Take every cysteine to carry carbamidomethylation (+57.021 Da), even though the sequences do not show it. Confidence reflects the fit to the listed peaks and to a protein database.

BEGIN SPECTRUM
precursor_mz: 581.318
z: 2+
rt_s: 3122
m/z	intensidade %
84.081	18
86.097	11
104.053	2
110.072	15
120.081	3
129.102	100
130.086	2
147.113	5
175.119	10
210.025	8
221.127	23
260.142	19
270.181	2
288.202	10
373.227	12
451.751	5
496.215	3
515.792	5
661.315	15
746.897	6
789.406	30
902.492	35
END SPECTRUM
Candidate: MKIKEDELR
Conf.: uncertain
Alternative assignments: MKLKEDELR (uncertain)
Ions assigned, taking the likeliest candidate:
* 84.081 = immonium K-NH3
* 86.097 = immonium L/I
* 104.053 = immonium M
* 175.119 = y1
* 260.142 = b2
* 288.202 = y2
* 373.227 = b3
* 451.751 = y7²⁺
* 515.792 = y8²⁺
* 661.315 = y5
* 789.406 = y6
* 902.492 = y7

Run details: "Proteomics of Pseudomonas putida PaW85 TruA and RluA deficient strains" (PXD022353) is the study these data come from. The sample material stems from Pseudomonas putida KT2440. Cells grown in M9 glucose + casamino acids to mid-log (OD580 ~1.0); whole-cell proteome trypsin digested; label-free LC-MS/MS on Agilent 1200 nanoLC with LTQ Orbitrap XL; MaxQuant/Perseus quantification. Conditions of this sample: strain: PaW85 (KT2440 isogenic); material: whole cells; genotype: wild type; medium: M9 glucose + casamino acids; time: mid-log phase. Enzyme: trypsin. Mass spectrometer used: LTQ Orbitrap XL.